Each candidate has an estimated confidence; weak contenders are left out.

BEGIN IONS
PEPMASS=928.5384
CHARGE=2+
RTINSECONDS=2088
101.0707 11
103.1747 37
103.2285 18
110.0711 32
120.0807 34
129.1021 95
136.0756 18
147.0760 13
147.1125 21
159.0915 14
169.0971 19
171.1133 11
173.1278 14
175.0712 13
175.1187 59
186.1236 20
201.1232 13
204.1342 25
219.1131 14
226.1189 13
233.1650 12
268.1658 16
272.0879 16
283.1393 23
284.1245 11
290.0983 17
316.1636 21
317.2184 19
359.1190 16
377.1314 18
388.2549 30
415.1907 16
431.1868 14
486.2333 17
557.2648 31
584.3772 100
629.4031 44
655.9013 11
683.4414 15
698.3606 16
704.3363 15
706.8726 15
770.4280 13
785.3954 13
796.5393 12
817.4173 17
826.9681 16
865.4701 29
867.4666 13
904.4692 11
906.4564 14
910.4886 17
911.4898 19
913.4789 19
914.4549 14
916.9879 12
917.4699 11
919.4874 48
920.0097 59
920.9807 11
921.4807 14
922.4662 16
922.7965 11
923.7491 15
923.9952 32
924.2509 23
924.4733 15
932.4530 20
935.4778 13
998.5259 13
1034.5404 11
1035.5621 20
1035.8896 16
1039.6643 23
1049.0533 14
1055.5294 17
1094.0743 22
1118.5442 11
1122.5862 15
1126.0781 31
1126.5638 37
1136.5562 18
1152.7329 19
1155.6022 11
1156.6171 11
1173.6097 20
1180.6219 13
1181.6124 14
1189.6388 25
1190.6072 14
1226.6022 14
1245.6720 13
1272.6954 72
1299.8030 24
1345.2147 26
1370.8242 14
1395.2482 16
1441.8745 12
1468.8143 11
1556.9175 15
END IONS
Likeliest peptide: NGKDAAFLDKLVPVALGK
Confidence: 0.99
Modifications: none
Chemical formula: C85H142N22O24
Intensity explained: 40%
Organism: Akkermansia muciniphila
Explained peaks: 120.0807 imm F, 129.1021 y(1)-H2O, 147.1125 y(1), 186.1236 y(2)-H2O, 204.1342 y(2), 268.1658 PVA internal, 283.1393 b(3)-NH3, 317.2184 y(3), 388.2549 y(4), 415.1907 b(4), 486.2333 b(5), 557.2648 b(6), 584.3772 y(6), 683.4414 y(7), 704.3363 b(7), 770.4280 b(15)(2+), 796.5393 y(8), 817.4173 b(8), 826.9681 b(16)(2+), 920.0097 precursor-NH3(2+), 932.4530 b(9), 1039.6643 y(10), 1152.7329 y(11), 1155.6022 b(11)-H2O, 1173.6097 b(11), 1272.6954 b(12), 1299.8030 y(12), 1370.8242 y(13), 1441.8745 y(14), 1468.8143 b(14), 1556.9175 y(15)

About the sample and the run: This one is from Akkermansia muciniphila ATCC BAA-835. Sample conditions: strain: MucT (ATCC BAA-835); material: cells; medium: basal medium; treatment: vehicle control; time: 21 h. enzyme=trypsin. Acquired on Orbitrap Exploris 480 with HCD.